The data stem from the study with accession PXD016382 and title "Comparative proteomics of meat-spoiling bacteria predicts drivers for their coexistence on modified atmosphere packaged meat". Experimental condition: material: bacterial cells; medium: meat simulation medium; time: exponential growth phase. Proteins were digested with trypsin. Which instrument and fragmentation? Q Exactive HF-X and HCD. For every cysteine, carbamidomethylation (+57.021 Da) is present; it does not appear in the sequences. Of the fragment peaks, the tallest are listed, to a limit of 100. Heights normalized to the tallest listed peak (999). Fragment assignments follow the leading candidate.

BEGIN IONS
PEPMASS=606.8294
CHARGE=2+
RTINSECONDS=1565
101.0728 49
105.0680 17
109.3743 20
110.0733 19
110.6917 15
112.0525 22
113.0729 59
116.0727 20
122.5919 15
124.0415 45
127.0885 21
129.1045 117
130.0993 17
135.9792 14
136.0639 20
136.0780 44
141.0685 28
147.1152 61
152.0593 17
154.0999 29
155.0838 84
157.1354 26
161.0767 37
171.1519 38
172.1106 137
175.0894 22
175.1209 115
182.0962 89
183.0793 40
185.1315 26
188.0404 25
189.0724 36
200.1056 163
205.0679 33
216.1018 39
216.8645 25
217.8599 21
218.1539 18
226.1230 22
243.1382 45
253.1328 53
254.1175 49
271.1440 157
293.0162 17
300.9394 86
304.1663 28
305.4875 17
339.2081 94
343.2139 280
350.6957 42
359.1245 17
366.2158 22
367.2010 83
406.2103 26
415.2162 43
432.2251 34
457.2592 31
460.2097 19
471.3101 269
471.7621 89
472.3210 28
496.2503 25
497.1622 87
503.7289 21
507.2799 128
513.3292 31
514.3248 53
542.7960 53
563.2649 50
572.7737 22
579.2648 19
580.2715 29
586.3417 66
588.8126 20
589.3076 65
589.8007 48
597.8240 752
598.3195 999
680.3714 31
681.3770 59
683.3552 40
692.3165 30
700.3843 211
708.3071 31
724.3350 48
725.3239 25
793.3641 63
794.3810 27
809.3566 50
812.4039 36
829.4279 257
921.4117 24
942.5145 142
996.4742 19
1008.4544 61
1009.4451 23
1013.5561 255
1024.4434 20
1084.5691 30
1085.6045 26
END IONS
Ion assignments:
y1 +R: 175.12
y3 +PA: 343.21
y4 +K: 471.31
y5 +D: 586.34
y6 +N: 700.38
y6++: 350.70
y7 +E: 829.43
y7++: 415.22
y8 +L: 942.51
y8++: 471.76
y9 +A: 1013.56
y9++: 507.28
y10++ +A: 542.80
b2 +QA: 200.11
b3 +A: 271.14
y6-NH3: 683.36
y7-NH3: 812.40
y7-H2O++: 406.21
b2-H2O: 182.10
b2-NH3: 183.08
b3-H2O: 253.13
b3-NH3: 254.12
b4-H2O: 366.22
b4-NH3: 367.20
b5-NH3: 496.25
b7-H2O: 724.34
b7-NH3: 725.32
a1: 101.07
a2: 172.11
p-H2O++: 597.82
p-NH3++: 598.32
int AL-CO: 157.14
int AL: 185.13
int LE: 243.14
int END: 359.12
Best candidate: QAALENDKPAR
Probability correct: 99%
Molecular formula: C50H85N17O18; Monoisotopic mass: 1211.6258 Da; Matched intensity: 68%; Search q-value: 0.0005; Source protein: Ribosome-binding ATPase YchF (engD, A0A1D2KFK5)